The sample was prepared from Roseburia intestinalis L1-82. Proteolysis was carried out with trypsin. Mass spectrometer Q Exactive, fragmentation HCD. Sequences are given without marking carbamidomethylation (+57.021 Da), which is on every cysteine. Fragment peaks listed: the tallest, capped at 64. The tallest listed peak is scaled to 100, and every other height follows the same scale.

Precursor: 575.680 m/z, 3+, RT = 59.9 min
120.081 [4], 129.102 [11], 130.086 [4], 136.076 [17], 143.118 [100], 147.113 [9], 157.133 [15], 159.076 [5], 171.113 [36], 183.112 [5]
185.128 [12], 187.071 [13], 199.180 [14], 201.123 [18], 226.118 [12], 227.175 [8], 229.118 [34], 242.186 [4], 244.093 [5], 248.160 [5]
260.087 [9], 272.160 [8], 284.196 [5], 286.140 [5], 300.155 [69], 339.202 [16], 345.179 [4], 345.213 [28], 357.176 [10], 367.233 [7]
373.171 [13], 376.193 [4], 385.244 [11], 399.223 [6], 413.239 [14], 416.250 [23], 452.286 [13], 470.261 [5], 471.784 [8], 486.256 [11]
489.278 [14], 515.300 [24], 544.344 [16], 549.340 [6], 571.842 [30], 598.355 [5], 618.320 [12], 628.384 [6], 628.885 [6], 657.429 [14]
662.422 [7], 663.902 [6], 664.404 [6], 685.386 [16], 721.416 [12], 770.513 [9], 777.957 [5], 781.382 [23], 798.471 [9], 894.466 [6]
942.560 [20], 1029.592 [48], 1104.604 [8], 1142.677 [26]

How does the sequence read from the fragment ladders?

The precursor ion at m/z 575.680 carries charge 3+, so its neutral mass is 1724.018 Da.

y ladder, read from the C-terminal end, beginning with water plus a proton (19.018):
y1 147.113: +128.095 = K
y2 248.160: +101.047 = T
y3 345.213: +97.053 = P
y4 416.250: +71.037 = A
y5 544.344: +128.094 = K
y6 657.429: +113.085 = L/I
y7 770.513: +113.084 = L/I
y9 942.560: +172.047 = tentatively D + G, order unknown
y10 1029.592: +87.032 = S
y11 1142.677: +113.085 = L/I
From the last y ion up to MH+: 582.35 = an unread stretch

b series (read from the N-terminus; start 1.007, a proton):
b2 171.113: +170.106 = tentatively A + V, or G + L/I, order unknown
b3 284.196: +113.083 = L/I
b4 399.223: +115.027 = D
b5 470.261: +71.038 = A

Between the cleavages of b 470.261 and y 1142.677, by the precursor mass: 113.09 = L/I

Result: (170.106 Da)LDALLS(172.047 Da)LLKAPTK, incomplete where a mass is shown. Mass does not tell L from I, so L stands for either.

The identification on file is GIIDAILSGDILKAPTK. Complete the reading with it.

GI weighs 170.106, for the gap of 170.106.
GD weighs 172.048, for the gap of 172.047.
The peptide's calculated mass is 1724.008 Da.

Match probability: 0.99
Explained peaks:
a2+ 143.118
int IDA 300.155
y10+ 1029.592
b2+ 171.113
int ID 229.118
y11++ 571.842
y3+ 345.213
y11+ 1142.677
y10++ 515.300
y4+ 416.250
y9+ 942.560
int LS 201.123
y5+ 544.344
int AI-CO 157.133
int II-CO 199.180
int IIDA 413.239
y6+ 657.429
int LSGD 373.171
int DA 187.071
int AI 185.128
y14++ 721.416
int AILS 385.244
y1-H2O+ 129.102
int SGD 260.087
y1+ 147.113
y7+ 770.513
int II 227.175
y9++ 471.784
y13++ isotope 664.404
y12++ isotope 628.885
y12++ 628.384
y13++ 663.902
b4+ 399.223
y2+ 248.160
int LS-H2O 183.112
y15++ 777.957
b5+ 470.261
int DA-CO 159.076
b3+ 284.196
int GDI 286.140
int LK 242.186
y1-NH3+ 130.086